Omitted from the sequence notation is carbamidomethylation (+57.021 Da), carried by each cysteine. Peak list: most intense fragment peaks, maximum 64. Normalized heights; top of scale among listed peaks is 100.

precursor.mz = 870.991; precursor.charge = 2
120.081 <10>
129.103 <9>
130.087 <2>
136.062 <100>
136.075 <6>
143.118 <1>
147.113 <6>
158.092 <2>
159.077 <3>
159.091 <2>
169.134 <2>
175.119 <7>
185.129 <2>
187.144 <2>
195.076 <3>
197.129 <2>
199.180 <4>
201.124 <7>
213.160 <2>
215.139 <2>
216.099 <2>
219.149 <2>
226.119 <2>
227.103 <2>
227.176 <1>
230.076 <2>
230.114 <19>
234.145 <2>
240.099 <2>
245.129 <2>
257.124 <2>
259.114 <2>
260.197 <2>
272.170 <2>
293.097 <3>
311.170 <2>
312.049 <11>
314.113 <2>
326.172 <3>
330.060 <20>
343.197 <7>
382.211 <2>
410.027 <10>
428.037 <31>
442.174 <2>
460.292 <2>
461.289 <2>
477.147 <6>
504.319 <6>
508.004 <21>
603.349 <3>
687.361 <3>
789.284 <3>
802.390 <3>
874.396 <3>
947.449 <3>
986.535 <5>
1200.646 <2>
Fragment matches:
m/z 147.113: y1 +K
m/z 802.390: y8
m/z 343.197: b3 +KVD
m/z 129.103: y1-H2O
m/z 130.087: y1-NH3
m/z 326.172: b3-NH3
m/z 461.289: b9-H2O^2
Match: KVDAVISILGDSAVEPK
Match probability: 0.25
Alternatives: another sequence or form (0.75)

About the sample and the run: Organism of origin: Klebsiella pneumoniae. Sample conditions: extract: phosphopeptide enrichment. Digestion enzyme: trypsin. MS/MS acquired on TripleTOF 5600.